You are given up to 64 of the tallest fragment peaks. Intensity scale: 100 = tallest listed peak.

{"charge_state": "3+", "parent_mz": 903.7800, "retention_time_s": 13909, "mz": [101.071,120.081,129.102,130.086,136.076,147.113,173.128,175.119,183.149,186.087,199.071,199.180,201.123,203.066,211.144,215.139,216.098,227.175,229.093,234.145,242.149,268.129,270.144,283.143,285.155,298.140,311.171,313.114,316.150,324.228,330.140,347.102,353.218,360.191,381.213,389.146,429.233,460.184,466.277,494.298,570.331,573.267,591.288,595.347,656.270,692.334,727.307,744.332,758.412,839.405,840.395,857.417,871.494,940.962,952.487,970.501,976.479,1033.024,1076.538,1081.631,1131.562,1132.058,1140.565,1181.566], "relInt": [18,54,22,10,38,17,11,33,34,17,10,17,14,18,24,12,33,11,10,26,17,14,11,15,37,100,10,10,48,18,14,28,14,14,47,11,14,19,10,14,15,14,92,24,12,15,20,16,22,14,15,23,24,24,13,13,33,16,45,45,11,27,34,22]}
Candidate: DSLIQSLATQLELDGFERGPFSER selected as M+1
Reliability: 0.85
Other contenders: DSLIQ[+0.9840]SLATQLELDGFERGPFSER (0.05)
Molecular formula: C118H186N32O41
Monoisotopic mass: 2707.3453 Da
Species: Homo sapiens
Neutral mass: 2708.318 Da (M+1 peak)
Order not fixed by the main ion series: D1-S2, T9-D14, G15-R18, G19-E23
Annotation (first sequence): 101.071 is immonium Q, 120.081 is immonium F, 175.119 is y1, 203.066 is b2, 298.140 is b3-H2O, 316.150 is b3, 429.233 is b4, 591.288 is y10 2+, 692.334 is y6, 940.962 is y16 2+, 976.479 is y17 2+, 1033.024 is y18 2+, 1076.538 is y19 2+, 1131.562 is y20-H2O 2+, 1132.058 is y20-NH3 2+, 1140.565 is y20 2+, 1181.566 is y10
Probably co-isolated: QGVIC[+57.0215]DALLISQNNTPILYTIFSK [z=3] - 147.113 is y1, 186.087 is b2, 234.145 is y2, 285.155 is b3, 381.213 is y3, 494.298 is y4, 595.347 is y5, 744.332 is b7, 758.412 is y6, 857.417 is b8, 871.494 is y7, 970.501 is b9, 1081.631 is y9

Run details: The analysed material came from Homo sapiens. Nuclear protein extracts of untreated PBMCs, split into four fractions, digested and analysed by LC-MS/MS on a Q Exactive high-resolution mass spectrometer. Conditions of this sample: material: peripheral blood mononuclear cells; treatment: untreated control; extract: nuclear proteins; method: Q Exactive LC-MS/MS. The peptides come from proteins digested with trypsin. For these spectra the fragmentation method was HCD.